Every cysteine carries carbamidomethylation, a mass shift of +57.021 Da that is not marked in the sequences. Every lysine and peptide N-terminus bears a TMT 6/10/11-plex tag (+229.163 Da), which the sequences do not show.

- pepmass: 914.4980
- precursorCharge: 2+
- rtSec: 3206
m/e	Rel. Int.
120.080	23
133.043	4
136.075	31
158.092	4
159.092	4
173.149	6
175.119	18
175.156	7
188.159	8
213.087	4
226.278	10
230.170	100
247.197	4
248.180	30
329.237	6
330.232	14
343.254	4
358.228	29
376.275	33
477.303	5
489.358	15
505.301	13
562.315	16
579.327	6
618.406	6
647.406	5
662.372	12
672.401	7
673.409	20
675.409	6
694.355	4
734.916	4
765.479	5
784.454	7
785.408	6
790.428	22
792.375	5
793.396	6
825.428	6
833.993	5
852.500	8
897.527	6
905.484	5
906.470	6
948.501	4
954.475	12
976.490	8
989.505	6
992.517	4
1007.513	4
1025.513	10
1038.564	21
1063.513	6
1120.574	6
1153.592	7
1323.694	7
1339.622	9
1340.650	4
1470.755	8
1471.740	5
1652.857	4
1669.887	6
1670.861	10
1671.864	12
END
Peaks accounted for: y1 (376.275), y2 (489.358), y3 (618.406), y5 (852.500), y7 (1038.564), y8 (1153.592), y10 (1323.694), y11 (1470.755), b1 (358.228), b2 (505.301), b3 (562.315), b5 (790.428), b7 (976.490), b8 (1063.513), b10 (1339.622), a1 (330.232), a2 (477.303), a7 (948.501), precursor-H2O^2 (905.484), imm(F) (120.080), intact tag (230.170)
Proposed sequence: QFGIDGESFELK, probability 99%
Modifications: only the fixed ones
Calculated mass: 1826.9820 Da
Error: -0.3 ppm
Share of listed intensity explained: 52%
Taxon: Homo sapiens
Precursor neutral mass: 1826.981 Da
Residues whose order the peaks leave open: G6-E7

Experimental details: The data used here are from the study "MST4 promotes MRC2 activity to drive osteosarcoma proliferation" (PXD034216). Organism(s): Homo sapiens. The sample: strain: SaOS-2; material: osteosarcoma cells; tmt mix: MST4 overexpression and empty vector control, three replicates each. Protease for the digest: trypsin. Peptides were fragmented with HCD and the spectra were recorded on Orbitrap Fusion.